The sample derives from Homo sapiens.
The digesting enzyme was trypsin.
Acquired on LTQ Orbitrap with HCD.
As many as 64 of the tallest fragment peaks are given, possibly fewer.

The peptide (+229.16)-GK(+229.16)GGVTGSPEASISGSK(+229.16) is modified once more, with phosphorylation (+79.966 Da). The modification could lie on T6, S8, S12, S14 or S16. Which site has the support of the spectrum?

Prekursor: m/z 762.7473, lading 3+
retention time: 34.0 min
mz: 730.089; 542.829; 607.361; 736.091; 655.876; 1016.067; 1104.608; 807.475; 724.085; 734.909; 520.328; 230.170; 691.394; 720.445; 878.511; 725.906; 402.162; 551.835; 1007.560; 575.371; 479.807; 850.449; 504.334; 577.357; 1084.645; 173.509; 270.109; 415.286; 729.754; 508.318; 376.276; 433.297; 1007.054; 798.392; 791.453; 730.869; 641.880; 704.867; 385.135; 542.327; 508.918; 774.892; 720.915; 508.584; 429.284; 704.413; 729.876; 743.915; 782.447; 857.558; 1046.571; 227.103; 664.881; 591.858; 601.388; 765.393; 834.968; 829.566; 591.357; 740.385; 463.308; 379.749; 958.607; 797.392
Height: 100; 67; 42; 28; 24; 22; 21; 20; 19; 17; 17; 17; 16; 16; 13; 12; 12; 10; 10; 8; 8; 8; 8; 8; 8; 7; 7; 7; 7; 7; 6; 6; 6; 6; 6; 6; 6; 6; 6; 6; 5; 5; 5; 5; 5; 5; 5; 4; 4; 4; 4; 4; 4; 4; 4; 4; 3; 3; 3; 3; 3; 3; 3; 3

The position is S8, as in (+229.16)-GK(+229.16)GGVTGS(+79.97)PEASISGSK(+229.16). For b6²⁺ at 479.807, b7²⁺ at 508.318 and b6 at 958.607, S8 gives a match and placement on T6 gives none. S8, not S12, is consistent with y6 at 807.475, y7 at 878.511 and y9 at 1104.608. The fragment evidence, y4 at 607.361, y6 at 807.475 and y9 at 1104.608, agrees with S8 but not with S14.

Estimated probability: 99%
Fragment annotation:
730.089 → precursor-H3PO4³⁺
542.829 → b8-H3PO4²⁺
607.361 → y4
655.876 → b10-H3PO4²⁺
1104.608 → y9
807.475 → y6
734.909 → b12-H3PO4²⁺
520.328 → y3
230.170 → whole tag
691.394 → b11-H3PO4²⁺
720.445 → y5
878.511 → y7
1007.560 → y8
479.807 → b6²⁺
1084.645 → b8-H3PO4
415.286 → int K(+229.16)G
508.318 → b7²⁺
376.276 → y1
791.453 → b13-H3PO4²⁺
704.867 → b10²⁺
774.892 → b12-H2O²⁺
429.284 → b5²⁺
857.558 → b5
227.103 → int PE
591.858 → b9-H3PO4²⁺ iso1
834.968 → b14-H3PO4²⁺
829.566 → a5
591.357 → b9-H3PO4²⁺
740.385 → b11²⁺
463.308 → y2
379.749 → b4²⁺
958.607 → b6